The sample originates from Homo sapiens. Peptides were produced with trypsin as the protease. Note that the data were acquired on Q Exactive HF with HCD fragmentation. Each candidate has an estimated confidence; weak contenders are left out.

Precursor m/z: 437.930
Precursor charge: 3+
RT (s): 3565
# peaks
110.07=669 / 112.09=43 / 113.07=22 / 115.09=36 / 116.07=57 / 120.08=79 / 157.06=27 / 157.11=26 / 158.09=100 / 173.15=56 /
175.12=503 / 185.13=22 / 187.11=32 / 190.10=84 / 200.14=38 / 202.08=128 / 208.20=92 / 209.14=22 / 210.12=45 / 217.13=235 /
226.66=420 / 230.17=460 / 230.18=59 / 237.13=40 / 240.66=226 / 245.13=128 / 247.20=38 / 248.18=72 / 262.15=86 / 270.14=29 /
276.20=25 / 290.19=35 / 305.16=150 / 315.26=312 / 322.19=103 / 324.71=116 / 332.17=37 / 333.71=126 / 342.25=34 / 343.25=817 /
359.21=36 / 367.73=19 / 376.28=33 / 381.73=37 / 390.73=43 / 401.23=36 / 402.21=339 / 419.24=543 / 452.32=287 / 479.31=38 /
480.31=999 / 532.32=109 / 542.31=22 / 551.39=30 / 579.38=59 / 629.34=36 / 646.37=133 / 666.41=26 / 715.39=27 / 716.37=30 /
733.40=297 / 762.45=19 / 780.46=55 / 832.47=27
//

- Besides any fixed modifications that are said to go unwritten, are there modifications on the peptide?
  Yes, the peptide has a TMT 6/10/11-plex tag on the N-terminus.

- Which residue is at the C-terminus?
  It is arginine (R).

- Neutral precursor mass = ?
  1310.768 Da = 3 × (m/z − 1.00728).

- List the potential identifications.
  {"(+229.16)-LHVSNIPFR": 0.99}

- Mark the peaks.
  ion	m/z
imm(H)	110.07
imm(R-17)	112.09
imm(F)	120.08
y1-18	157.11
y1-17	158.09
y1	175.12
internal VS	187.11
internal SN	202.08
internal HV-28	209.14
y3^2	210.12
internal PF-28	217.13
tag ion	230.17
internal HV	237.13
b2^2	240.66
internal PF	245.13
b3^2	290.19
y2-17	305.16
a1	315.26
y2	322.19
b4-18^2	324.71
b4^2	333.71
b1	343.25
b5-18^2	381.73
b5^2	390.73
y3-18	401.23
y3-17	402.21
y3	419.24
a2	452.32
b2	480.31
y4	532.32
a3	551.39
b3	579.38
y5-17	629.34
y5	646.37
b4	666.41
y6-18	715.39
y6-17	716.37
y6	733.40
b5-18	762.45
b5	780.46
y7	832.47

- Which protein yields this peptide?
  RNA binding protein fox-1 homolog 1 (RBFOX1, Q9NWB1), residues 119 to 127 (not unique: other genes encoding it, 2).

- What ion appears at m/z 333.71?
  It is b4^2 at m/z 333.71: the first 4 residues (LHVS), charge 2+.

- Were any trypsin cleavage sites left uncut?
  No.